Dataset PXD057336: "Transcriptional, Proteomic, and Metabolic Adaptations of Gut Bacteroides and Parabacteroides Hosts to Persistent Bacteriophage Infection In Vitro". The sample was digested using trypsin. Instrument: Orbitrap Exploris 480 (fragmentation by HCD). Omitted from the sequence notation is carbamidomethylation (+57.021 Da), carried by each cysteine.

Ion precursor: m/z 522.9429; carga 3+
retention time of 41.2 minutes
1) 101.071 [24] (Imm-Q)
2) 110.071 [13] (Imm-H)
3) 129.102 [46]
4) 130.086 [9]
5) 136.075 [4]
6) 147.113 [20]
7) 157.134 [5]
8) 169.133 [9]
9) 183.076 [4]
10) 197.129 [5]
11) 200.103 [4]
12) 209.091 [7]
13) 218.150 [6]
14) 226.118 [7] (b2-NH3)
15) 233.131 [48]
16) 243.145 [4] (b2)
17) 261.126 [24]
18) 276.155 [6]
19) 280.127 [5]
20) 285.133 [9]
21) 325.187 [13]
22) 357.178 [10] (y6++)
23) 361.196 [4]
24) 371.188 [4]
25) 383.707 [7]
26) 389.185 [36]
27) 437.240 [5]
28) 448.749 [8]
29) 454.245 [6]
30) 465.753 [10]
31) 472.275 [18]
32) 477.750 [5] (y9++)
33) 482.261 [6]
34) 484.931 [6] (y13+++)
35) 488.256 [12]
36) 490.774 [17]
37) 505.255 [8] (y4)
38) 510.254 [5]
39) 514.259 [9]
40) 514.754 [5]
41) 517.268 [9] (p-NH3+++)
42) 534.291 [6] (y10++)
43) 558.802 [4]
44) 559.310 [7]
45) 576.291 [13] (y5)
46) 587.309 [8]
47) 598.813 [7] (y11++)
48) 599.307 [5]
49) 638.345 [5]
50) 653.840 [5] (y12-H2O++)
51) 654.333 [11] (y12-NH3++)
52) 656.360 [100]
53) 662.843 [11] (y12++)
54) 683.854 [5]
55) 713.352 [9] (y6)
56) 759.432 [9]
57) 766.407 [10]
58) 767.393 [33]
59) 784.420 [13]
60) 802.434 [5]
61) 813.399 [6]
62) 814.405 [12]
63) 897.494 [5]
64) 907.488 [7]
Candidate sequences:
  NKQEIAGIHAAMQR	0.99
Mods: none; Elemental formula: C65H111N23O20S; Calculated monoisotopic mass: 1565.8096 Da; Mass error: -1.8 ppm; Cleavages seen: 8 of 13; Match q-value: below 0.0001; Precursor neutral mass: 1565.807 Da
Probable co-eluting peptide: M(+15.99)LQPSPVEK (2+), giving y1 147.113, b2 261.126, y2 276.155, b3 389.185, y4 472.275, y5 559.310, y6 656.360, y7 784.420